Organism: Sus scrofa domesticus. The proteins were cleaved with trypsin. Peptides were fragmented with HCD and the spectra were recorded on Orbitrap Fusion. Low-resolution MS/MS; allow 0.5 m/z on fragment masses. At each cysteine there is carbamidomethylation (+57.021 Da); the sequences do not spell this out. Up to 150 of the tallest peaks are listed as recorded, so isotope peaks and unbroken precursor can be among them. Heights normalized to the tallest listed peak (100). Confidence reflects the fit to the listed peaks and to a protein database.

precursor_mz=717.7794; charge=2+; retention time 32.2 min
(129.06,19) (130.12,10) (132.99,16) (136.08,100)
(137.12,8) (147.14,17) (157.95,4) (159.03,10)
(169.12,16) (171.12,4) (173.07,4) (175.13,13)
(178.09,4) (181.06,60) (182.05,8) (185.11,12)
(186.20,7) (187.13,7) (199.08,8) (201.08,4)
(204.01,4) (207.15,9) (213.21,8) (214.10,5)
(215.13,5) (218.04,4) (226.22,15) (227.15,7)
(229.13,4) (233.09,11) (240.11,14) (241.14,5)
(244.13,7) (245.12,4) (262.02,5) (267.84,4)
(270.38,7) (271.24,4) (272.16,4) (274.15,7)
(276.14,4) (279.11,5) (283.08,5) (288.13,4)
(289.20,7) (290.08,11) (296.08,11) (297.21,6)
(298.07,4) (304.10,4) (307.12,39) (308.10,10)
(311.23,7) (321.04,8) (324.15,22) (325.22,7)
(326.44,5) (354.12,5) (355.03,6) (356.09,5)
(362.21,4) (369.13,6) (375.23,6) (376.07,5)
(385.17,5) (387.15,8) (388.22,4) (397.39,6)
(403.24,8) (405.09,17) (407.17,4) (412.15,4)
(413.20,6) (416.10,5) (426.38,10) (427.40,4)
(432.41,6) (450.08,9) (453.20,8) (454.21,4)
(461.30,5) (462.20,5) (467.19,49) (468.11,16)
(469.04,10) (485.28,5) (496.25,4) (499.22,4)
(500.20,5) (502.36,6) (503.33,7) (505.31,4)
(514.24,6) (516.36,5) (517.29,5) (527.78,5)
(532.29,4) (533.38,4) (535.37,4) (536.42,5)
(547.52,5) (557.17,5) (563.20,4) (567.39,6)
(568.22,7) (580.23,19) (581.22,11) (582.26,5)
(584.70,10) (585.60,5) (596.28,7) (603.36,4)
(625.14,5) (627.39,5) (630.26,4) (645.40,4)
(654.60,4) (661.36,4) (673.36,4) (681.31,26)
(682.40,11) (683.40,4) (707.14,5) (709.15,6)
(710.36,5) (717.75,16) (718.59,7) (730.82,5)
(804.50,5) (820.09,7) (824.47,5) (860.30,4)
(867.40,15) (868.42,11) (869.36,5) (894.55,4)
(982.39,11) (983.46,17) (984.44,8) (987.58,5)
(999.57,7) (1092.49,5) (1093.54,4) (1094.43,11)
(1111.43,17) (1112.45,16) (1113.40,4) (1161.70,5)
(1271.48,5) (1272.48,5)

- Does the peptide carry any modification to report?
  No, nothing to report.

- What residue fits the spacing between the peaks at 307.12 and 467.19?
  Here the gap is 160.07, a match for cysteine (C) with carbamidomethylation with its residue mass of 160.03.

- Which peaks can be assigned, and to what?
  y1 147.14
y2 307.12
y3 467.19
y4 580.23
y5 681.31
y6 867.40
y7 982.39
y8 1111.43
y9 1271.48
b2 324.15
b3 453.20
b4 568.22
y1-H2O 129.06
y2-NH3 290.08
y3-NH3 450.08
y4-NH3 563.20
y8-NH3 1094.43
a2 296.08
W immonium 159.03
y3 iso1 468.11
y5 iso1 682.40

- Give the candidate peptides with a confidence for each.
  YCEDWTICCK (prob. 99%)